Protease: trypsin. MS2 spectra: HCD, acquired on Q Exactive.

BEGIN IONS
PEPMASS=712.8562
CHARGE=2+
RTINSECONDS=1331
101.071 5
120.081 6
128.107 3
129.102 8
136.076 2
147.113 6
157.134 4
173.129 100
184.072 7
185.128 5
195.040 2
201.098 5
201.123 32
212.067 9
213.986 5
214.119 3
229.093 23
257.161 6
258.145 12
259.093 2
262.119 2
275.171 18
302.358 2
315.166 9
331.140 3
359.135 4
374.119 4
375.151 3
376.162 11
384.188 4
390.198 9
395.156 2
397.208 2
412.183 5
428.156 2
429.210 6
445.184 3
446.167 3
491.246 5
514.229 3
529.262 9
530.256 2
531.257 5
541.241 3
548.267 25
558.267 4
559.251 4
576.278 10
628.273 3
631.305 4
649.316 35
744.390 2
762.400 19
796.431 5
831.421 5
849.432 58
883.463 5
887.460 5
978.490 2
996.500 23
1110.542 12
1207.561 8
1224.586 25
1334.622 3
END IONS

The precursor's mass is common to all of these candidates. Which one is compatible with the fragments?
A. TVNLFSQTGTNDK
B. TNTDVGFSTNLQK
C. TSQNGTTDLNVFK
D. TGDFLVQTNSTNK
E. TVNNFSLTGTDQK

It's E: TVNNFSLTGTDQK. Ion matches (b and y): 5 for A, 2 for B, 1 for C, 1 for D and 15 for E.

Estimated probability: 99%
Peak labels:
* 101.071 = imm(Q)
* 120.081 = imm(F)
* 129.102 = y1-H2O
* 147.113 = y1
* 173.129 = a2
* 201.098 = NN-CO internal
* 201.123 = b2
* 214.119 = VN internal
* 229.093 = NN internal
* 257.161 = y2-H2O
* 258.145 = y2-NH3
* 262.119 = NF internal
* 275.171 = y2
* 315.166 = b3
* 375.151 = TGTD internal
* 376.162 = NNF internal
* 390.198 = y3
* 412.183 = b4-NH3
* 429.210 = b4
* 491.246 = y4
* 530.256 = y5-H2O
* 548.267 = y5
* 558.267 = b5-H2O
* 559.251 = b5-NH3
* 576.278 = b5
* 631.305 = y6-H2O
* 649.316 = y6
* 744.390 = y7-H2O
* 762.400 = y7
* 831.421 = y8-H2O
* 849.432 = y8
* 978.490 = y9-H2O
* 996.500 = y9
* 1110.542 = y10
* 1207.561 = y11-NH3
* 1224.586 = y11